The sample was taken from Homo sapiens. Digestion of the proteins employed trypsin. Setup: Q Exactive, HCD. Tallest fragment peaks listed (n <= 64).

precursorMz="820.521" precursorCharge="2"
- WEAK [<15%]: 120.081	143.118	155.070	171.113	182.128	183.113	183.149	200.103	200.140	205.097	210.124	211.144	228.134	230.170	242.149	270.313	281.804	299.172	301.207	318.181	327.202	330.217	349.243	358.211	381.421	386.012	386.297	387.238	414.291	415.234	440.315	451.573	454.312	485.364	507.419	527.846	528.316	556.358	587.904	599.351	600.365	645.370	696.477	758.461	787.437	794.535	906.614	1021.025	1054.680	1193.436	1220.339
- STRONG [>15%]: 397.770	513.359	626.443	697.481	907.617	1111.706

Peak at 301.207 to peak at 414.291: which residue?
Delta = 113.084; match: leucine or isoleucine (L/I) (residue mass 113.084).

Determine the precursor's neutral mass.
Multiplying (m/z − 1.00728) by 2 gives a neutral mass of 1639.027 Da.

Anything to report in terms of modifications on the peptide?
Reportable modification: yes; a TMT 6/10/11-plex tag on the N-terminus.

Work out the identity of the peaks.
120.081  F immonium
143.118  internal GI-CO
171.113  internal GI
183.149  internal PL-CO
200.103  internal AQ
200.140  internal QV-CO
205.097  internal FG
211.144  internal PL
228.134  internal QV
230.170  intact tag
242.149  internal GIA
299.172  internal AQV
301.207  b1
318.181  internal LFG
327.202  y3-H2O
358.211  internal PLF
386.297  a2
414.291  b2
415.234  internal PLFG
485.364  a3
513.359  b3
528.316  internal PLFGI
599.351  internal PLFGIA
626.443  b4
697.481  b5
794.535  b6
907.617  b7
1054.680  b8
1111.706  b9

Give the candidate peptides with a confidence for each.
(+229.16)-ALVIAPLFGIAQVV, 99%

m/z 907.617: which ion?
The peak at m/z 907.617 belongs to b7, i.e. the first 7 residues (ALVIAPL), charge 1+.

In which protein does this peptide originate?
Mitochondrial glutamate carrier 1 (SLC25A22, Q9H936), residues 292 to 305.